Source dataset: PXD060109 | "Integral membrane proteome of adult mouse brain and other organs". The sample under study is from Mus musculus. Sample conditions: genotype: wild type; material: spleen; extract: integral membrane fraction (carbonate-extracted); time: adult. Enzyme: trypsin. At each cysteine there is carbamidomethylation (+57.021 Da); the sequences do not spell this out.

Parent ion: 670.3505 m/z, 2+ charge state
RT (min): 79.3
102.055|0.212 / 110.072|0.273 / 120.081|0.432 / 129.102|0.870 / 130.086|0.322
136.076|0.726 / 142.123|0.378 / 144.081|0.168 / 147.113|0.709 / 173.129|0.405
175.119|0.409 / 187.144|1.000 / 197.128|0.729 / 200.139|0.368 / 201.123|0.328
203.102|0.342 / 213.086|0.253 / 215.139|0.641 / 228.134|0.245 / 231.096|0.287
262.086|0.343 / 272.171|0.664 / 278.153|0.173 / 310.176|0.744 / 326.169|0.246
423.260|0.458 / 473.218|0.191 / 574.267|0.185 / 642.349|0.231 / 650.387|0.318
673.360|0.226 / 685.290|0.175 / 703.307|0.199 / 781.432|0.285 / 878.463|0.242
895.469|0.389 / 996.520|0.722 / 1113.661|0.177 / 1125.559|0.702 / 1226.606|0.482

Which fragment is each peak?
imm E (102.06) | y1-H2O (129.10) | y1-NH3 (130.09) | imm Y (136.08) | y1 (147.11) | a2 (187.14) | b2-H2O (197.13) | int(NI-CO) (200.14) | int(TE-CO) (203.10) | int(TE-H2O) (213.09) | b2 (215.14) | int(NI) (228.13) | int(TE) (231.10) | y2 (310.18) | b3-H2O (326.17) | y3 (423.26) | int(NMNI) (473.22) | y5 (650.39) | y6 (781.43) | y7 (895.47) | y8 (996.52) | y9 (1125.56) | y10 (1226.61)

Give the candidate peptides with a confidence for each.
ITETNMNIIYK
Confidence: 99%
Close rivals: none

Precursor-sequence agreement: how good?
The deviation from the calculated m/z of 670.3499 is +0.8 ppm.

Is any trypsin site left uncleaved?
Zero missed sites.